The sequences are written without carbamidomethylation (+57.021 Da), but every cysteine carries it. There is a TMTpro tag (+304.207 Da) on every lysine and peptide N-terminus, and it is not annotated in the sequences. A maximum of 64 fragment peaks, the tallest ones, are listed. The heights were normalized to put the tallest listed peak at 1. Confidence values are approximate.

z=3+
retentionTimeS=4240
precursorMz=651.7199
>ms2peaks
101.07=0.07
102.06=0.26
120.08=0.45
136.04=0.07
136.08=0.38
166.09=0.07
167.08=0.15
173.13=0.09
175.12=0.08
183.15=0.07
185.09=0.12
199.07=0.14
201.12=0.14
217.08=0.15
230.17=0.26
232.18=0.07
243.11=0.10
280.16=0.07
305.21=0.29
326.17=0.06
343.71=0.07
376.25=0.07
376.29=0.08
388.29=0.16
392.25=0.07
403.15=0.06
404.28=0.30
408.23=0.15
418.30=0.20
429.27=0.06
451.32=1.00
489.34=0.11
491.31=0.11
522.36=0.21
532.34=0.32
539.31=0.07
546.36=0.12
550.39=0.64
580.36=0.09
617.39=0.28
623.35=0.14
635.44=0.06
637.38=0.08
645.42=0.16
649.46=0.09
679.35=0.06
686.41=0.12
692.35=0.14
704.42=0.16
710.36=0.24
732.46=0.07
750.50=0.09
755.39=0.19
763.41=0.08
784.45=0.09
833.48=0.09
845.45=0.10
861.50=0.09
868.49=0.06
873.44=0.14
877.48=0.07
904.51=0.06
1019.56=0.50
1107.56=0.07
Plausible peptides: {"LAGASEADIATVVK": 0.99}
PTMs: only the fixed ones; Formula: C74[13C]14H151N17[15N]4O27; Calculated monoisotopic mass: 1952.1439 Da; Precursor mass error: -3.1 ppm; Intensity explained: 34%; Observed mass: 1952.138 Da; Residues whose order the peaks leave open: E6-A7, D8-A10
What each peak is: y1 = 451.32, y2 = 550.39, whole tag = 305.21, b4 = 617.39, immonium E = 102.06, b1 = 418.30, b5 = 704.42, b5-H2O = 686.41, b3 = 546.36, b2 = 489.34, y4 = 750.50, y3 = 649.46, int. SEAD = 403.15, b7 = 904.51

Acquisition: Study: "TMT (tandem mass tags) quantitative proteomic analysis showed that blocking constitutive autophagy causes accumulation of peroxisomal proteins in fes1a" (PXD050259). Material from Arabidopsis thaliana was analysed. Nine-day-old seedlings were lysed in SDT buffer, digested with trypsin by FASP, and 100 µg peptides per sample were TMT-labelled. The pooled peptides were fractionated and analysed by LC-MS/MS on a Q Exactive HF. Sample conditions: material: seedlings; medium: MS solid medium. The digest was prepared with trypsin. For these measurements the instrument was Q Exactive HF and fragmentation was done by HCD.